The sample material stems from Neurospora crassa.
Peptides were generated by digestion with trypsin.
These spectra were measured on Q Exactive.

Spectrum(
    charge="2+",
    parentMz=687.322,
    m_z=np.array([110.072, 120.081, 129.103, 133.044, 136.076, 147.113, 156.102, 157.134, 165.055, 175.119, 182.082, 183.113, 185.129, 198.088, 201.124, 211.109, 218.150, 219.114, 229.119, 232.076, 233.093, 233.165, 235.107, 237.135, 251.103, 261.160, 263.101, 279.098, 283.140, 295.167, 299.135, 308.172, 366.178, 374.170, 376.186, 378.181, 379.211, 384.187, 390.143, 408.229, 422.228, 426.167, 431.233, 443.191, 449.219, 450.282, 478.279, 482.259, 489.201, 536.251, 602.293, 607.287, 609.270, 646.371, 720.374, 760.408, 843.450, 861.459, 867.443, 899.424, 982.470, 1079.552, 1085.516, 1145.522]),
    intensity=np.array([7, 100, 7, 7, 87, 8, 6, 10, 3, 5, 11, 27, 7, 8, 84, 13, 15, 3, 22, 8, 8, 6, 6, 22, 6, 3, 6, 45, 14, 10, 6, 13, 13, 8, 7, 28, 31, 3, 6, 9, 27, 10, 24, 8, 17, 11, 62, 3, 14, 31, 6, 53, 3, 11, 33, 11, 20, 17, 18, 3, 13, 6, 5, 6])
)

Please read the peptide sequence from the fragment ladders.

The uncharged mass of the precursor at m/z 687.322 (2+) is 1372.629 Da.

Start at 19.018 (water plus a proton) and follow the y series from the C-terminus:
y1 147.113: +128.095 = K
y2 218.150: +71.037 = A
y3 378.181: +160.031 = C(+57.02)
y4 449.219: +71.038 = A
y5 536.251: +87.032 = S
y6 607.287: +71.036 = A
y7 720.374: +113.087 = L/I
y8 867.443: +147.069 = F
y9 982.470: +115.027 = D
y10 1145.522: +163.052 = Y
Delta (MH+ - last y): 228.11 = possibly D + L/I, or E + V

Result: [gap 228.11]YDFLASAC(cam)AK, incomplete where a mass is shown. Leu and Ile weigh the same, so both are written L.

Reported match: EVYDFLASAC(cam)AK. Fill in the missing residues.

228.11 Da is EV, whose residues add up to 228.111.
Total: 1372.633 Da calculated, 1372.629 Da from the precursor.

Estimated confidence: confident, 99%
Peak assignments: immonium F = 120.081, immonium Y = 136.076, a2 = 201.124, y6 = 607.287, int(YD) = 279.098, y7 = 720.374, y5 = 536.251, y3 = 378.181, b2 = 229.119, y8 = 867.443, y4 = 449.219, y2 = 218.150, b4-H2O = 489.201, y9 = 982.470, b2-H2O = 211.109, int(YDF) = 426.167, int(LA-CO) = 157.134, b3-H2O = 374.170, y1 = 147.113, int(AC(cam)) = 232.076, y1-H2O = 129.103, int(DFL) = 376.186, immonium C(cam) = 133.044, int(LA) = 185.129, int(FL-CO) = 233.165, int(DF) = 263.101, y10 = 1145.522, int(DF-CO) = 235.107, int(ASAC(cam)) = 390.143, int(YD-CO) = 251.103, int(FL) = 261.160